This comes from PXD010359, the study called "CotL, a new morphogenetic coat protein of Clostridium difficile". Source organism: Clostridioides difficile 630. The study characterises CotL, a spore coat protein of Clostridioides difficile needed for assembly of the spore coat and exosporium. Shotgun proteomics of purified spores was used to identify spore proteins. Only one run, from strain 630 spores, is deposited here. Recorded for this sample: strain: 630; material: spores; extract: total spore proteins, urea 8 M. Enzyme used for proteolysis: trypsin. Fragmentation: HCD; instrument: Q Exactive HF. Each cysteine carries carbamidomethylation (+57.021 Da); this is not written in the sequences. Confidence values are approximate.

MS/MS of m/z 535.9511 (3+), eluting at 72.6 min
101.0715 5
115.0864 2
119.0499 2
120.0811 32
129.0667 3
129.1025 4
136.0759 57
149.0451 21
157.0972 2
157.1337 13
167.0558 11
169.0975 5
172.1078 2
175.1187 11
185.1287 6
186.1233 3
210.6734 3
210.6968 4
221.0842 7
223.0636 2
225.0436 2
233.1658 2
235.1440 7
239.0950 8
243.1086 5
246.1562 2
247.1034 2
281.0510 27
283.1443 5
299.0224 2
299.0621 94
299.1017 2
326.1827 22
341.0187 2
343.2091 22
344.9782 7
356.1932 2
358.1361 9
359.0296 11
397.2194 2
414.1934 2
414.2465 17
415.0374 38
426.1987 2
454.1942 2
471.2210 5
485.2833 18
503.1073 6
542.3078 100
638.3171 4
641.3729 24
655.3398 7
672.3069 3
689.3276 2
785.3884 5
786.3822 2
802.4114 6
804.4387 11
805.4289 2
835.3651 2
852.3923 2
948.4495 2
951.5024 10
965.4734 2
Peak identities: immonium Q = 101.0715, immonium F = 120.0811, int(GA) = 129.0667, int(VG-CO) = 129.1025, immonium Y = 136.0759, int(VG) = 157.0972, a2 = 157.1337, int(AP) = 169.0975, y3²⁺ = 172.1078, y1 = 175.1187, b2 = 185.1287, int(NQ) = 243.1086, y2 = 246.1562, y3-NH3 = 326.1827, y3 = 343.2091, int(NQI) = 356.1932, int(DNQ) = 358.1361, y4-NH3 = 397.2194, b4 = 414.1934, y4 = 414.2465, int(LDNQ) = 471.2210, y5 = 485.2833, y6 = 542.3078, b6-NH3 = 638.3171, y7 = 641.3729, b6 = 655.3398, b7-NH3 = 785.3884, b7 = 802.4114, y8 = 804.4387, b8-NH3 = 948.4495, y9 = 951.5024, b8 = 965.4734
Ranked matches: {"ALDNQIFYVGAAPAR": 0.99}
Chemical formula: C73H112N20O21
Monoisotopic mass: 1604.8311 Da
Precursor mass error: +0.2 ppm
Source protein: Carbon-nitrogen hydrolase (CD630_04870, Q188T2)
Position in protein: 196-210
Precursor neutral mass: 1604.831 Da